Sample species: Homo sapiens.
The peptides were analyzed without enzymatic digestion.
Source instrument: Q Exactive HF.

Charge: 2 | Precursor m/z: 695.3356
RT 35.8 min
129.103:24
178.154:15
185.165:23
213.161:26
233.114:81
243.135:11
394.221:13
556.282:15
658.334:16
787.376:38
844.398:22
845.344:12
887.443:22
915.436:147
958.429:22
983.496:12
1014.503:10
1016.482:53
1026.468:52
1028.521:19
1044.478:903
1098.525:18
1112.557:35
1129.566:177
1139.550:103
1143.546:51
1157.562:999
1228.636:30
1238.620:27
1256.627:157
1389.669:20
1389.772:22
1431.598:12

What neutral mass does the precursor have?
1388.657 Da, calculated as (m/z − 1.00728) × 2.

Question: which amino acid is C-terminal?
That is aspartate (D).

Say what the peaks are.
233.114: y2, 394.221: b4, 658.334: b6, 787.376: b7, 844.398: b8, 915.436: b9, 1044.478: b10, 1157.562: b11, 1256.627: b12, 1026.468: b10-18, 1139.550: b11-18, 1238.620: b12-18, 887.443: a9, 1016.482: a10, 1129.566: a11, 1228.636: a12, 1389.669: precursor, 185.165: LV-28 internal, 213.161: LV internal, 243.135: EL internal

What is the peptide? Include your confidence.
AKGHYTEGAELVD, 0.99

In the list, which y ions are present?
y2.

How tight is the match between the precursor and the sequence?
By calculation the m/z is 695.3359, which means an error of -0.4 ppm.

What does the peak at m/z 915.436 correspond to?
Assignment for m/z 915.436: b9, i.e. the first 9 residues (AKGHYTEGA), charge 1+.

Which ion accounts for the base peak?
m/z 1157.562 = b11; the first 11 residues (AKGHYTEGAEL), charge 1+.